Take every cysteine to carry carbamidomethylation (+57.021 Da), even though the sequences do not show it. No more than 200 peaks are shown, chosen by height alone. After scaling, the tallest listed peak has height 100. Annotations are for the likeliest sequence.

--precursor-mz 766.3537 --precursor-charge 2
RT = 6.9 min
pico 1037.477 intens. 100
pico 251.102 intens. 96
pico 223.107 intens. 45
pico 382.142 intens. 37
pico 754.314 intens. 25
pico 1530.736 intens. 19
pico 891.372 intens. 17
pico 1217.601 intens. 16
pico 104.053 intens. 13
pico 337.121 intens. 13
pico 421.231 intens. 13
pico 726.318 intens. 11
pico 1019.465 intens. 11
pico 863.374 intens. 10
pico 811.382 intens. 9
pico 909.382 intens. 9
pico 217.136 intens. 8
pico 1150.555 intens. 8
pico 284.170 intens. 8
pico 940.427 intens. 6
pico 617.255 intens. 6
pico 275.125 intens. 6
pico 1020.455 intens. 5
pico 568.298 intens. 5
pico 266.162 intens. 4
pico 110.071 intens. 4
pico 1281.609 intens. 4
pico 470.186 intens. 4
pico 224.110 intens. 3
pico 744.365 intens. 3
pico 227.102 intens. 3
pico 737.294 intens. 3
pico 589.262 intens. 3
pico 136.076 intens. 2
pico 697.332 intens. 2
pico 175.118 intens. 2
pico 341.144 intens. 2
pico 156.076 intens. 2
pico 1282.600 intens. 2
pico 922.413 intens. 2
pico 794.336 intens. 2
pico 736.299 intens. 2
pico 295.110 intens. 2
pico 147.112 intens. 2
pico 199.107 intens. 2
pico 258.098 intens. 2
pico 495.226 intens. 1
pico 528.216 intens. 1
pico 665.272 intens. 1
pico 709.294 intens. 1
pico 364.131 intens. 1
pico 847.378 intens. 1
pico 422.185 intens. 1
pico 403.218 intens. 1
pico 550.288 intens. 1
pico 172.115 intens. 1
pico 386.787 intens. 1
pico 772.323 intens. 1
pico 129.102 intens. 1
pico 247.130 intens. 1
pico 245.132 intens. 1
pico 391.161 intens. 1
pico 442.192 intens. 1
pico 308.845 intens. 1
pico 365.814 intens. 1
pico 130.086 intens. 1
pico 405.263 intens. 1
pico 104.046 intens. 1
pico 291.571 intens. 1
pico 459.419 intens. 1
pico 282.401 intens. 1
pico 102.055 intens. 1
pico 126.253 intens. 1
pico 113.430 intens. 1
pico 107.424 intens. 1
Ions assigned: 147.112 = y1 +K, 284.170 = y2 +H, 421.231 = y3 +H, 568.298 = y4 +F, 697.332 = y5 +E, 811.382 = y6 +N, 940.427 = y7 +E, 1037.477 = y8 +P, 1150.555 = y9 +I, 1281.609 = y10 +M, 251.102 = b2 +SY, 382.142 = b3 +M, 495.226 = b4 +I, 129.102 = y1-H2O, 130.086 = y1-NH3, 266.162 = y2-H2O, 403.218 = y3-H2O, 550.288 = y4-H2O, 922.413 = y7-H2O, 1019.465 = y8-H2O, 1020.455 = y8-NH3, 364.131 = b3-H2O, 223.107 = a2, 199.107 = PE-CO internal, 217.136 = MI-CO internal, 227.102 = PE internal, 245.132 = MI internal, 247.130 = HH-CO internal, 275.125 = HH internal, 295.110 = YM internal, 341.144 = PEN internal, 391.161 = NEF internal, 470.186 = PENE internal, 528.216 = NEFH internal, 617.255 = PENEF internal, 754.314 = PENEFH internal, 102.055 = imm. E, 104.053 = imm. M, 110.071 = imm. H, 136.076 = imm. Y, 224.110 = a2 isotope
Top candidate: SYMIPENEFHHK
Confidence in the match: 99%
Elemental formula: C69H98N18O20S; Calculated monoisotopic mass: 1530.6925 Da; Bonds covered: 10 of 11; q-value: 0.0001

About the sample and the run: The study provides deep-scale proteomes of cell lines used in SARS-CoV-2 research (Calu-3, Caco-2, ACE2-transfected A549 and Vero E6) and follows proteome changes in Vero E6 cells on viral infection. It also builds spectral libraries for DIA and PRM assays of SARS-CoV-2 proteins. Protease: trypsin. Tandem mass spectra were obtained on Orbitrap Fusion Lumos.